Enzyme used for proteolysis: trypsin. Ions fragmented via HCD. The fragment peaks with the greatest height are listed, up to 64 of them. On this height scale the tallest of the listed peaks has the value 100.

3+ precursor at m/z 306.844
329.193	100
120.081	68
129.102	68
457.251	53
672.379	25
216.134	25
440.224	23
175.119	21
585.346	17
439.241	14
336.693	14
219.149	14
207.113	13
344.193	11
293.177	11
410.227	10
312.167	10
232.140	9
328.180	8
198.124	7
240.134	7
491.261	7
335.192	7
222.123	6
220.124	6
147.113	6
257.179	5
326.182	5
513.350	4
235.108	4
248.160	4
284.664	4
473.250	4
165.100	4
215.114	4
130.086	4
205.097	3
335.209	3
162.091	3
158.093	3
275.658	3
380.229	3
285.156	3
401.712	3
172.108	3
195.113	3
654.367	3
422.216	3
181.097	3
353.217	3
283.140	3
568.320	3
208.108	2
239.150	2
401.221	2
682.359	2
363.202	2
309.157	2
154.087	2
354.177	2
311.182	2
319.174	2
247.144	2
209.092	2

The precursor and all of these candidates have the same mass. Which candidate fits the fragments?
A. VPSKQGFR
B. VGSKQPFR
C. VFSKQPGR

Pick C, VFSKQPGR. Matched b and y ions stand at 2 for A, 2 for B and 12 for C.

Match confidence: 99%
Interpreted peaks:
175.119,y1
232.140,y2
329.193,y3
165.100,y3^2
457.251,y4
585.346,y5
293.177,y5^2
672.379,y6
336.693,y6^2
410.227,y7^2
247.144,b2
344.193,b6^2
158.093,y1-17
215.114,y2-17
311.182,y3-18
312.167,y3-17
439.241,y4-18
440.224,y4-17
568.320,y5-17
284.664,y5-17^2
654.367,y6-18
328.180,y6-17^2
401.221,y7-18^2
401.712,y7-17^2
335.192,b6-18^2
219.149,a2
198.124,int. SK-18
207.113,int. FS-28
216.134,int. SK
235.108,int. FS
283.140,int. QPG
363.202,int. FSK
491.261,int. FSKQ
120.081,immonium F